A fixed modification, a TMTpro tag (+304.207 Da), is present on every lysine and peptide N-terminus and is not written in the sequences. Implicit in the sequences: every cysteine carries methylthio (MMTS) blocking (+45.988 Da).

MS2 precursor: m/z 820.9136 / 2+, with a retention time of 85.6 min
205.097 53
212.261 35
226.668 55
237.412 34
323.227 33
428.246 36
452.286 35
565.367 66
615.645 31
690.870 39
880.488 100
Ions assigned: 880.488 (b4); 565.367 (b2); 205.097 (y1); 452.286 (b1)
Top hit: FLWEVGEAEAW
Probability: 0.85
Other possibilities: something else, 0.15
PTMs: only the fixed ones
Error: -4.9 ppm
Bond coverage: 4 of 10
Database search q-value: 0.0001
Protein match: Spectrin beta chain, non-erythrocytic 2 (SPTBN2, O15020)
Residues: 646-656

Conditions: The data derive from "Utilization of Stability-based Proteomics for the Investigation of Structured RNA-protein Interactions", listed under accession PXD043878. The material is from Homo sapiens. Conditions of this sample: strain: LNCaP; material: nuclear lysate. The peptides result from digestion with trypsin. The instrument was Orbitrap Exploris 480, and the fragmentation method was HCD.